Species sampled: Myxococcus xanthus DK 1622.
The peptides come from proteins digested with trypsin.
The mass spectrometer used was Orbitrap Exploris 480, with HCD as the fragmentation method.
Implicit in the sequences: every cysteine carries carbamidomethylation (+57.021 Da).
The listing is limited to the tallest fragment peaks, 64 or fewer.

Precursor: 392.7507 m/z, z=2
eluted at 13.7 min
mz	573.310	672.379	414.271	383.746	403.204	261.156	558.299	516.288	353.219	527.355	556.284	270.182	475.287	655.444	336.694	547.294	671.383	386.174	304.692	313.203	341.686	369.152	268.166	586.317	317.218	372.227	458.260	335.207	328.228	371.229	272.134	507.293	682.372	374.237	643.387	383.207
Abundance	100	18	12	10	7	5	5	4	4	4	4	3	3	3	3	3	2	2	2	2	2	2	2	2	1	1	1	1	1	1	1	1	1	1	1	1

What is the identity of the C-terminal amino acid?
Lysine (K)

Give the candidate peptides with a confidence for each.
EKIPGLK
Assignment confidence: firm

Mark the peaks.
m/z 317.218: y3
m/z 328.228: y6++
m/z 353.219: b3-H2O
m/z 371.229: b3
m/z 383.746: p-H2O++
m/z 414.271: y4
m/z 507.293: b5-H2O
m/z 527.355: y5
m/z 655.444: y6
Another precursor seems to contribute: KVTEAGLTINK (3+), giving y2 261.156, y3 374.237, b4 458.260, y4 475.287, b6 586.317